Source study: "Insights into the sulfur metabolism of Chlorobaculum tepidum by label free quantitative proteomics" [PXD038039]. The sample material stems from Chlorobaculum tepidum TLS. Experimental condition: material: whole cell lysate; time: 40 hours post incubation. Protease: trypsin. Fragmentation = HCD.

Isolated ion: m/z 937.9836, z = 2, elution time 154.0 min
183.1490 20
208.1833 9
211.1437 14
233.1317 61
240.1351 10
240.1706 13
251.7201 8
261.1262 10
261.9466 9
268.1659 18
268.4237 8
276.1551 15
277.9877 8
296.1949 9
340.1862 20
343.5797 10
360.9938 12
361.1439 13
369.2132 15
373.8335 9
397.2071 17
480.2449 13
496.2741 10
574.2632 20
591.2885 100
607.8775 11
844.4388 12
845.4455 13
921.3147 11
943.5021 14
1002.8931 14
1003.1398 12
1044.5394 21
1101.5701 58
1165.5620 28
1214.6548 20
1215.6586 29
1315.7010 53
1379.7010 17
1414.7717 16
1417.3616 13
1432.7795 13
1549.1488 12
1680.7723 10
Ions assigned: 591.2885 -> y5, 1165.5620 -> y11, 1379.7010 -> y13 +TI, 268.1659 -> b3 +GPL, 397.2071 -> b4 +E, 496.2741 -> b5 +V, 574.2632 -> y5-NH3, 943.5021 -> y9-CH4SO, 1044.5394 -> y10-CH4SO, 1101.5701 -> y11-CH4SO, 1214.6548 -> y12-CH4SO, 1315.7010 -> y13-CH4SO, 1414.7717 -> y14-CH4SO, 240.1706 -> a3, 369.2132 -> a4, 340.1862 -> internal-PLE, 1215.6586 -> y12-CH4SO 13C
Sequences that fit: {"GPLEVTIGTGM[+15.9949]VIPGFDR": "probable"}
Chemical formula: C83H135N21O26S; Monoisotopic mass: 1873.9608 Da; Precursor mass error: -4.3 ppm; Backbone bonds with an ion: 5 of 17; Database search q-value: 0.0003; Source protein: Peptidyl-prolyl cis-trans isomerase (CT1896, Q8KB93); Taxon: Chlorobaculum tepidum; Residues whose order the peaks leave open: G1-L3, T6-I7, G8-I13, P14-R18